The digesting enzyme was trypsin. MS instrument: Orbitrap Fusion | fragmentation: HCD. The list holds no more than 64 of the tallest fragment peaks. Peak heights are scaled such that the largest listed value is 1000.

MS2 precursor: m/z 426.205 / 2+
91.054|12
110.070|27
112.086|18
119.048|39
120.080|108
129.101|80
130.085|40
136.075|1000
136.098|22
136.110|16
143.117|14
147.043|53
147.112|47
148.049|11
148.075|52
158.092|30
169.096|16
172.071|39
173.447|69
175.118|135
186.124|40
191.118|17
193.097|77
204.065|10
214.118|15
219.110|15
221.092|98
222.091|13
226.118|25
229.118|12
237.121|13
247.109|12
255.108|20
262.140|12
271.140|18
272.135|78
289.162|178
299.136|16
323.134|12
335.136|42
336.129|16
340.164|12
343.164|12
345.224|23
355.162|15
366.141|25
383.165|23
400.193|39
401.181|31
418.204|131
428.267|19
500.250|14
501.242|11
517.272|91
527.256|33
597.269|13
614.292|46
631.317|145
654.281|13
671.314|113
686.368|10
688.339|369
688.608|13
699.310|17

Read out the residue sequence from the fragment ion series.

The 2+ precursor at m/z 426.205 corresponds to a neutral mass of 850.395 Da.

y ions in order from the C-terminus, measured from water plus a proton (19.018):
y1 175.118: +156.100 = R
y2 289.162: +114.044 = N
y3 418.204: +129.042 = E
y4 517.272: +99.068 = V
y5 631.317: +114.045 = N
y6 688.339: +57.022 = G
Spacing between the final y ion and MH+: 163.06 = Y

b series, read from the N-terminus, beginning at a proton (1.007):
b2 221.092: +220.085 = a mass that would fit G + Y
b3 335.136: +114.044 = N

Sequence matched: YGNVENR (theoretical mass 850.393 Da).

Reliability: confident
Fragment matches:
m/z 136.075: immonium Y
m/z 688.339: y6
m/z 289.162: y2
m/z 631.317: y5
m/z 175.118: y1
m/z 418.204: y3
m/z 671.314: y6-17
m/z 221.092: b2
m/z 517.272: y4
m/z 272.135: y2-17
m/z 193.097: a2
m/z 614.292: y5-17
m/z 335.136: b3
m/z 186.124: internal NV-28
m/z 172.071: internal GN
m/z 400.193: y3-18
m/z 401.181: y3-17
m/z 158.092: y1-17
m/z 112.086: immonium R-17
m/z 271.140: internal GNV
m/z 214.118: internal NV
m/z 500.250: y4-17
m/z 343.164: internal NVE
m/z 229.118: internal VE